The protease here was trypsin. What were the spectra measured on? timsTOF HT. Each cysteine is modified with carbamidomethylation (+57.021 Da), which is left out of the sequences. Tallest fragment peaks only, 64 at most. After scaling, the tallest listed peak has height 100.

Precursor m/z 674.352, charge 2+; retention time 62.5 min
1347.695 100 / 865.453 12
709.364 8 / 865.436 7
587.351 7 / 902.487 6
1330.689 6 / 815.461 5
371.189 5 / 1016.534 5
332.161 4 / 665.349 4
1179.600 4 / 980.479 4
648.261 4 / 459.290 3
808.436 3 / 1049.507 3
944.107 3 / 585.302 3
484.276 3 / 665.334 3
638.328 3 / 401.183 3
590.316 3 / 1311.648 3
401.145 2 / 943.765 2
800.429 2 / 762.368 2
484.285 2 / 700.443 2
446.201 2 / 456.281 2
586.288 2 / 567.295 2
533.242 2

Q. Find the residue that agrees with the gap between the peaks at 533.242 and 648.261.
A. The peaks are 115.019 apart, matching aspartate (D) with residue mass 115.027.

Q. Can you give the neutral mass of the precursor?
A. M = (m/z − 1.00728) × 2 = 1346.689 Da.

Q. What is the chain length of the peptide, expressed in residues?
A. 12 residues long.

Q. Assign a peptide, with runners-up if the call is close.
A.
1) PAYNSDIQQALK [firm]

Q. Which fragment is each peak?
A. [(332.16, "b3"), (446.20, "b4"), (459.29, "y4"), (533.24, "b5"), (587.35, "y5"), (648.26, "b6"), (665.35, "precursor-H2O++"), (700.44, "y6"), (815.46, "y7"), (902.49, "y8"), (1016.53, "y9"), (1179.60, "y10"), (1347.70, "precursor")]

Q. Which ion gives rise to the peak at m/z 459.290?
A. m/z 459.290 represents y4, namely the last 4 residues (QALK), charge 1+.